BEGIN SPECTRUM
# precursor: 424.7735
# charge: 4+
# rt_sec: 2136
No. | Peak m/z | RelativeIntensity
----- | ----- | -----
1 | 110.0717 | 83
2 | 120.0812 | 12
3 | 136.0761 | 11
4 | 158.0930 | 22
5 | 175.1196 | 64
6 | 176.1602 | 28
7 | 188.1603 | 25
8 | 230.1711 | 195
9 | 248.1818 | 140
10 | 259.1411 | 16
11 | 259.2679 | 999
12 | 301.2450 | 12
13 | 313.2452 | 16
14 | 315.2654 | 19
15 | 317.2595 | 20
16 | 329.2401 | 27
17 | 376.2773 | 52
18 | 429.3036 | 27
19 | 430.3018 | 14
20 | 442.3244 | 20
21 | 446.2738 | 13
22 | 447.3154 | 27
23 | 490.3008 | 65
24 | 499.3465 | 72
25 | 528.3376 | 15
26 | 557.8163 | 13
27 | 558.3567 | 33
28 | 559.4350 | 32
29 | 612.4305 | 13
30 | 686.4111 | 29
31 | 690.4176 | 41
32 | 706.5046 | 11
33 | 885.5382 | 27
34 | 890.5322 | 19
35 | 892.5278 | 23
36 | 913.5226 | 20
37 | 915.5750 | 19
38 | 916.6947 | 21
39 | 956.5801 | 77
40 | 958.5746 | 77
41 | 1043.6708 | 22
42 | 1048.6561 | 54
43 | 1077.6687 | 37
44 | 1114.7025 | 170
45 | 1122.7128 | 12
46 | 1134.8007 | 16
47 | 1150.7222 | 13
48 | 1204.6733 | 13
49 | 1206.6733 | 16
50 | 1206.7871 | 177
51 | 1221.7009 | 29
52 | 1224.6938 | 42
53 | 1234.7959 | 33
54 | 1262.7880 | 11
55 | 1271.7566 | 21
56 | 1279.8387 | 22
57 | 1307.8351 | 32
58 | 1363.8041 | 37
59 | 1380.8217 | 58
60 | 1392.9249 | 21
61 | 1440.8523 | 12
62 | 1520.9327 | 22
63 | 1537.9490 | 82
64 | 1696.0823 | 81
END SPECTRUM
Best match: [+229.1629]-K[+229.1629]K[+229.1629]FDTLTR
Assignment confidence: 90%
Could also be: nothing close
Calculated mass: 1695.0652 Da
Share of listed intensity explained: 21%
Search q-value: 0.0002
Protein: DEAD-box ATP-dependent RNA helicase CshA (cshA, P96614)
Protein positions: 227-234
Taxon: Bacillus subtilis
Measured neutral mass: 1695.065 Da
Order not fixed by the main ion series: K1-D4, L6-T7
Matched peaks: F immonium at 120.0812; y1-NH3 at 158.0930; y1 at 175.1196; tag ion at 230.1711; y2-NH3 at 259.1411; y4 at 490.3008; a1 at 559.4350; a2 at 916.6947; b4 at 1206.7871; a5 at 1279.8387; b5 at 1307.8351; parent at 1696.0823

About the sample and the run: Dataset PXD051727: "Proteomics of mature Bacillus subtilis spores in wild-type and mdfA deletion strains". Derived from Bacillus subtilis PY79. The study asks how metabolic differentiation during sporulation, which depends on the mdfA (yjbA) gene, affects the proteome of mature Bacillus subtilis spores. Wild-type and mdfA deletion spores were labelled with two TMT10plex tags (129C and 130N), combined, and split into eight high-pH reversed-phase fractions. Conditions of this sample: strain: PY79; material: mature spores; extract: high pH reversed-phase peptide fraction; fraction: 8. The enzyme used for digestion was trypsin. The mass spectrometer used for acquisition was Orbitrap Fusion.